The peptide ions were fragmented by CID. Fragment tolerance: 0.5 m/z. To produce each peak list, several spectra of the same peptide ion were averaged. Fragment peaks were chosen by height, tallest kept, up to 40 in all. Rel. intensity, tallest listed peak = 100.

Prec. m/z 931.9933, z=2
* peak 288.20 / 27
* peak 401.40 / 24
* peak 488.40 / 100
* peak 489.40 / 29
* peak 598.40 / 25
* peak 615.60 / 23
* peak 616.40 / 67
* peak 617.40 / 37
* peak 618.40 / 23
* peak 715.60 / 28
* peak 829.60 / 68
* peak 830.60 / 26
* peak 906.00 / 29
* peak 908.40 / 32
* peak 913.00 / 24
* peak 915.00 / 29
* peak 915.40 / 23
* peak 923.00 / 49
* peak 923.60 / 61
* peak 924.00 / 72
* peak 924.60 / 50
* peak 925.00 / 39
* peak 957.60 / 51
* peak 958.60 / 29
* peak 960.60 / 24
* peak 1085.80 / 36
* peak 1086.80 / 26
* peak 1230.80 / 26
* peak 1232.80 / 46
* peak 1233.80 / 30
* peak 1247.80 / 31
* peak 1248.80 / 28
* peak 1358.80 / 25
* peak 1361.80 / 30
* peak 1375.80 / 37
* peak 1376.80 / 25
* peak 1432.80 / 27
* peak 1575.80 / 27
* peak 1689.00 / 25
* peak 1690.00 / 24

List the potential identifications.
VMTVAEFQQNVQSILR (99%)

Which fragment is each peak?
y4 at 488.40 | y7 at 829.60 | y5 at 616.40 | y8 at 957.60 | p-H2O^2 at 923.00 | y10 at 1232.80 | b12 at 1375.80 | y9 at 1085.80 | b11 at 1247.80 | y10+i at 1233.80 | y11 at 1361.80 | y8+i at 958.60 | y4+i at 489.40 | b11+i at 1248.80 | y6 at 715.60 | b14 at 1575.80 | y12 at 1432.80 | y2 at 288.20 | y9+i at 1086.80 | b11-NH3 at 1230.80 | y7+i at 830.60 | b15 at 1689.00 | b12-NH3 at 1358.80 | y5-H2O at 598.40 | b12+i at 1376.80 | y3 at 401.40 | b15+i at 1690.00

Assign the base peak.
m/z 488.40: y4, the last 4 residues (SILR), charge 1+.

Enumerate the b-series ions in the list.
b11, b12, b14 and b15.